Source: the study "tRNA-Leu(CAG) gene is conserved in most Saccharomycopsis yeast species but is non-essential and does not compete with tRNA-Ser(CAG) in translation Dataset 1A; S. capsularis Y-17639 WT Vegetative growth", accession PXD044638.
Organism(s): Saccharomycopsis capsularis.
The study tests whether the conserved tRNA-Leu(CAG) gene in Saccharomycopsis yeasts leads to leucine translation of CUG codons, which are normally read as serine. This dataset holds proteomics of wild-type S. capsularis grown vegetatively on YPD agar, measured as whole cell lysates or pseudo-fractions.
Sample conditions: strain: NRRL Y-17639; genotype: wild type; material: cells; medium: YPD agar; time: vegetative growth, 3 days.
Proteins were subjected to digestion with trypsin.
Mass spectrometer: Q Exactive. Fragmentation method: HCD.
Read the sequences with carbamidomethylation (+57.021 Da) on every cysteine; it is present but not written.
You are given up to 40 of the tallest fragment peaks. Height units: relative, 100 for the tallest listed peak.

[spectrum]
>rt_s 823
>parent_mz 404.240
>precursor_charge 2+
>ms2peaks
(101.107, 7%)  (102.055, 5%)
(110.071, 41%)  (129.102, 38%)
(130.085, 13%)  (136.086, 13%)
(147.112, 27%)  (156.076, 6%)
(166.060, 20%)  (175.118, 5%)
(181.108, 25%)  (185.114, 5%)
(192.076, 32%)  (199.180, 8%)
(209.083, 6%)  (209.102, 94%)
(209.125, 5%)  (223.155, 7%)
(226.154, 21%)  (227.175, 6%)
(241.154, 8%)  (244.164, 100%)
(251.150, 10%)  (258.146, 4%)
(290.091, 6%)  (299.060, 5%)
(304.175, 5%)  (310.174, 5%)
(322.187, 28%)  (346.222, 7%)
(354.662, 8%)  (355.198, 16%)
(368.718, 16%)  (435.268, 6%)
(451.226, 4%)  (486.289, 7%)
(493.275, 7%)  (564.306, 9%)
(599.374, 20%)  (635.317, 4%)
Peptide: AHLLEPK, almost certain
Elemental formula: C37H62N10O10 | Monoisotopic mass: 806.4650 Da | Matched intensity: 78% | Backbone bonds with an ion: 6 of 6 | Neutral mass: 806.465 Da | Stretches of unproven order: none
Fragment assignments: 244.164 y2; 209.102 b2; 110.071 immonium H; 129.102 y1-H2O; 322.187 b3; 147.112 y1; 181.108 a2; 226.154 y2-H2O; 599.374 y5; 355.198 y3-H2O; 368.718 y6++; 130.085 y1-NH3; 251.150 int. HL; 564.306 b5; 199.180 int. LL-CO; 493.275 int. HLLE; 486.289 y4; 223.155 int. HL-CO; 101.107 immonium K; 227.175 int. LL; 435.268 b4; 304.175 b3-H2O; 102.055 immonium E